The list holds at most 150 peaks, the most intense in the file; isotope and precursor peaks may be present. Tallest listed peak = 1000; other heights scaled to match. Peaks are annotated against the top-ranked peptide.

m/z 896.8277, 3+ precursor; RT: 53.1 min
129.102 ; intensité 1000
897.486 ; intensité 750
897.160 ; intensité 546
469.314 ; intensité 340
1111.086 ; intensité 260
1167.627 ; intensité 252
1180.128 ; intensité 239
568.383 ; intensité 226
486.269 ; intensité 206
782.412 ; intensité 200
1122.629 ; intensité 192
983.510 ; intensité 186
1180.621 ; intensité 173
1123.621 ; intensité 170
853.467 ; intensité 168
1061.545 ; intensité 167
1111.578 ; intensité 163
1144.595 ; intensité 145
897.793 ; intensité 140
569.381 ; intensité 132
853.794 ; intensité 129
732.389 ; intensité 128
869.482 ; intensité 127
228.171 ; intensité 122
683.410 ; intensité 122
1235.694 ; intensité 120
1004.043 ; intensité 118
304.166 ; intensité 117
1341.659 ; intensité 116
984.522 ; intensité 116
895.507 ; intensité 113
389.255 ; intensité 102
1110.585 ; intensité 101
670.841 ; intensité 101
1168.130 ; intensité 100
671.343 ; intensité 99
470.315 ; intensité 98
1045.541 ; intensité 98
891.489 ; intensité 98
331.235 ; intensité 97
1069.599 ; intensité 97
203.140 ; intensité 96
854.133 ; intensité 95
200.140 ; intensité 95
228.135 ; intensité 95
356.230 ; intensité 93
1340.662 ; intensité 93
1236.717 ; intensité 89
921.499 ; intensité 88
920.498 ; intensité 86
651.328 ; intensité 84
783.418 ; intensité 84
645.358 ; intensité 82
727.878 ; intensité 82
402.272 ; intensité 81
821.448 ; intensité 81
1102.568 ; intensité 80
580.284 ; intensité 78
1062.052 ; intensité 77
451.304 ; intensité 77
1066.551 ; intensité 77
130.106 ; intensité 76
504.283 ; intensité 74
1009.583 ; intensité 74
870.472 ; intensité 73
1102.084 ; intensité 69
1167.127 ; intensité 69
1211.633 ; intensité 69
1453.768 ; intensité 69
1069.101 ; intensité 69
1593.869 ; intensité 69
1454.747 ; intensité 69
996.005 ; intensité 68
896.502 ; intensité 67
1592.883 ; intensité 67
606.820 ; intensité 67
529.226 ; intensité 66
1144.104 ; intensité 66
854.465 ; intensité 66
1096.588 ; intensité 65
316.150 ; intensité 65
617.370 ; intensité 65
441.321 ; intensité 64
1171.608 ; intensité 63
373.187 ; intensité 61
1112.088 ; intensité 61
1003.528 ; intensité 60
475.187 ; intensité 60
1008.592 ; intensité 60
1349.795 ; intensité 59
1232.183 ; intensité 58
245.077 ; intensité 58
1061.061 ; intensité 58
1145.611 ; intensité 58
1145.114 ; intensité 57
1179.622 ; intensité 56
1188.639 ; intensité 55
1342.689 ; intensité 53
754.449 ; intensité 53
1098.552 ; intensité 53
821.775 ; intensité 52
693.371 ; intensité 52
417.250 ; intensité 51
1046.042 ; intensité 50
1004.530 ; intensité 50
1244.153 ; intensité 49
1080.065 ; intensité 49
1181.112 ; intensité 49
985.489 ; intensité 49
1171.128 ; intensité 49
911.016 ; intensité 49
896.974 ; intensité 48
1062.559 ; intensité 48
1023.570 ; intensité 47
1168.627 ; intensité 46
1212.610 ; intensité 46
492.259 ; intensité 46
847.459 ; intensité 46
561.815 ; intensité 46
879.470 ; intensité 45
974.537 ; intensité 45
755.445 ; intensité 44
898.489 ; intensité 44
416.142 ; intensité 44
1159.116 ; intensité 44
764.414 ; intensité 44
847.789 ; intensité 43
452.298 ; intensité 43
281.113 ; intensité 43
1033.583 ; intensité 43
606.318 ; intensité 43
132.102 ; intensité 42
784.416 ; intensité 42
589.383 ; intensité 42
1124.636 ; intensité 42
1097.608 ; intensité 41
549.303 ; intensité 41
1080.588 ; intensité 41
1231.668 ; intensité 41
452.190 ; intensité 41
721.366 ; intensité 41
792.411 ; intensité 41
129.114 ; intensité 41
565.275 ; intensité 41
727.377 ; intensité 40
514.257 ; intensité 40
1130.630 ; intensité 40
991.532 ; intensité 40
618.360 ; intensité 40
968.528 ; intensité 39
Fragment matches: y1 = 132.102, a3 = 200.140, y2 = 203.140, b3 = 228.135, y3 = 331.235, b4 = 356.230, y4 = 402.272, internal-DADN = 416.142, a5 = 441.321, b5-H2O = 451.304, internal-HNEA = 452.190, b5 = 469.314, b5 isotope = 470.315, b10++ = 492.259, y10++ = 561.815, b6 = 568.383, b6 isotope = 569.381, b12++ = 606.318, y11++ = 618.360, y6 = 645.358, b13++ = 670.841, b13++ isotope = 671.343, b7 = 683.410, b14++ = 727.377, b8 = 754.449, y7-H2O = 764.414, y7 = 782.412, y7 isotope = 783.418, y7 2nd isotope = 784.416, y15++ = 853.467, y23+++ = 854.133, y23+++ isotope = 854.465, b9 = 869.482, b10 = 983.510, b10 isotope = 984.522, y18++ = 1003.528, y9 = 1008.592, y19++ = 1061.061, b11 = 1096.588, y20-NH3++ = 1102.084, y20++ = 1110.585, y20++ isotope = 1111.086, y20++ 2nd isotope = 1111.578, y20++ 3rd isotope = 1112.088, y10 = 1122.629, b21++ = 1144.104, y21++ = 1167.127, b22-NH3++ = 1171.128, b22++ = 1179.622, b12 = 1211.633, y11 = 1235.694, b13 = 1340.662, b13 isotope = 1341.659, b14 = 1453.768, y14 = 1592.883
Interpretation: GAVKLVDADNIDELINLLHNEAKAI 0.99
Calculated mass: 2687.4494 Da
Error: +4.4 ppm
Intensity explained: 37%
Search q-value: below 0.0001
Protein match: Electron transfer flavoprotein subunit beta (Celly_1955, F0RD76)
Residues: 224-248
Protein's organism: Cellulophaga lytica
Measured neutral mass: 2687.461 Da
Order taken from the database: G1-A2, N20-E21

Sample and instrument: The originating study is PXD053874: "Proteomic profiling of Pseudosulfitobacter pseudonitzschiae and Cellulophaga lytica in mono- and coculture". The study's record names Cellulophaga lytica and Pseudosulfitobacter pseudonitzschiae. Conditions of this sample: material: cells from agar colonies; medium: RMAR agar (1.2% agar). The protein sample was treated with trypsin for digestion. Peptides were fragmented with HCD and the spectra were recorded on Orbitrap Exploris 480.